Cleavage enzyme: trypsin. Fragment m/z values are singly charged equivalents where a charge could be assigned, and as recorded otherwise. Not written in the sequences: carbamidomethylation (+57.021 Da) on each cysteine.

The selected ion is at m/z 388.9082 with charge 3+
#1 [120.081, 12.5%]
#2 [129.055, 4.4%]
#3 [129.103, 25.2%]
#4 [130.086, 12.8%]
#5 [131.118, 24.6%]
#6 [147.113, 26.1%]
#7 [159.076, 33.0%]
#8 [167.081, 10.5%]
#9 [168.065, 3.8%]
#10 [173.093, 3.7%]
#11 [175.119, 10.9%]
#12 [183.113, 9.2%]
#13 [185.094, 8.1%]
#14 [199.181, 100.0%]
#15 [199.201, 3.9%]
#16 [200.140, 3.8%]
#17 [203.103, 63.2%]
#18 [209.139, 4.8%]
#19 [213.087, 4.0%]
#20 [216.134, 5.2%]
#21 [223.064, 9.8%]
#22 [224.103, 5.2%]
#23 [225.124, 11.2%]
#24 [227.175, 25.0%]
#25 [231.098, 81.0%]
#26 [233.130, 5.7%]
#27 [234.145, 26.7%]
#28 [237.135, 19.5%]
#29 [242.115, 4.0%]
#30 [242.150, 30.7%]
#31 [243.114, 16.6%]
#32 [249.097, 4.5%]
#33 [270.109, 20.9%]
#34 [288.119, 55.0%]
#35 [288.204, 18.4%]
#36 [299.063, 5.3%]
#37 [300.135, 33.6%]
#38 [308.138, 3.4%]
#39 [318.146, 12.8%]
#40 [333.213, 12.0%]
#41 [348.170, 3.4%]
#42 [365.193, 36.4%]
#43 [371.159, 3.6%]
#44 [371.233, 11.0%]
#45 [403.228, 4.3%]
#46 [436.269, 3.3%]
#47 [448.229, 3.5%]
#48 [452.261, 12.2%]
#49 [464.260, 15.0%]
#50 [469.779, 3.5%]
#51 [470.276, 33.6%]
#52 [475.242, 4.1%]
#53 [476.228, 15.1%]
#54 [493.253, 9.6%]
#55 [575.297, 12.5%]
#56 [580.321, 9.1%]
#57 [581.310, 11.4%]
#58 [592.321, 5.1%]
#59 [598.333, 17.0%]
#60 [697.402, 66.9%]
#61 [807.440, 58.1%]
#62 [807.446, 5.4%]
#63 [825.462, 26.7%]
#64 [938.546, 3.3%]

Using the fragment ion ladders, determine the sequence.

Precursor record: m/z 388.9082 | charge 3+ | neutral mass 1163.703 Da.

y ions read from the C-terminal end; the starting point is water plus a proton (19.018):
y1 147.113: +128.095 = K
y2 234.145: +87.032 = S
y3 333.213: +99.068 = V
y4 470.276: +137.063 = H
y5 598.333: +128.057 = Q
y6 697.402: +99.069 = V
y7 825.462: +128.060 = Q
y8 938.546: +113.084 = L/I
MH+ - last y ion: 226.16 = a gap consistent with L/I + L/I

Sequence with mass gaps: [226.16]LQVQHVSK. Read L as L or I.

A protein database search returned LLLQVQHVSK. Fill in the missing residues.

226.16 Da is LL, whose residues add up to 226.168.
The peptide's calculated mass is 1163.703 Da.

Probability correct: 99%
Peak identities: a2 = 199.18, y6 = 697.40, internal-VQH = 365.19, y4 = 470.28, y7 = 825.46, y2 = 234.15, y1 = 147.11, y1-H2O = 129.10, b2 = 227.18, y5 = 598.33, internal-VQHV = 464.26, y1-NH3 = 130.09, y4-H2O = 452.26, y3 = 333.21, y5-NH3 = 581.31, internal-QVQH = 493.25, y5-H2O = 580.32, y7-H2O = 807.45, y2-H2O = 216.13, y8²⁺ = 469.78, y8 = 938.55